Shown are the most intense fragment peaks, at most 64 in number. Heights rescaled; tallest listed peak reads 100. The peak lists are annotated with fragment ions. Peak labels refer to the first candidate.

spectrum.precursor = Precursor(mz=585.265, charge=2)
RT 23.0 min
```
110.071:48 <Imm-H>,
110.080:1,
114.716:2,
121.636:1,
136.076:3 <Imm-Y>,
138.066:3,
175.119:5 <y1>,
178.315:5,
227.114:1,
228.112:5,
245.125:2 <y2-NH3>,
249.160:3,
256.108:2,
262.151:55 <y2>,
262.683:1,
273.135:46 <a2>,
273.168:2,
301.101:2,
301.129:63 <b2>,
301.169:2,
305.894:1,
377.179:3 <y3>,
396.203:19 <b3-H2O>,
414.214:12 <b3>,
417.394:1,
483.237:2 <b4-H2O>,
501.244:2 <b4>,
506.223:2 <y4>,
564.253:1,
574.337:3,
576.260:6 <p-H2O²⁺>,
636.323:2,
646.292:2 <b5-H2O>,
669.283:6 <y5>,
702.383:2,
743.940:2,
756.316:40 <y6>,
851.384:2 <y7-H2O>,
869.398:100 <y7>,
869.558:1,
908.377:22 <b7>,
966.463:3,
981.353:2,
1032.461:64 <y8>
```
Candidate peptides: {"HYISYEDSR": 0.99}
Modifications: none
Chemical formula: C51H72N14O18
Theoretical neutral mass: 1168.5149 Da
Matched intensity: 91%
Backbone bonds with an ion: 8 of 8

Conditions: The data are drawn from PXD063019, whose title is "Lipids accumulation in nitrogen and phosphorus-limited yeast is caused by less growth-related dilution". The study covers Yarrowia lipolytica and Rhodotorula toruloides. Sample details: strain: IFO0880; material: cells; method: label-free data-dependent acquisition, Orbitrap Fusion Lumos. The protease used was trypsin. Fragmentation | HCD.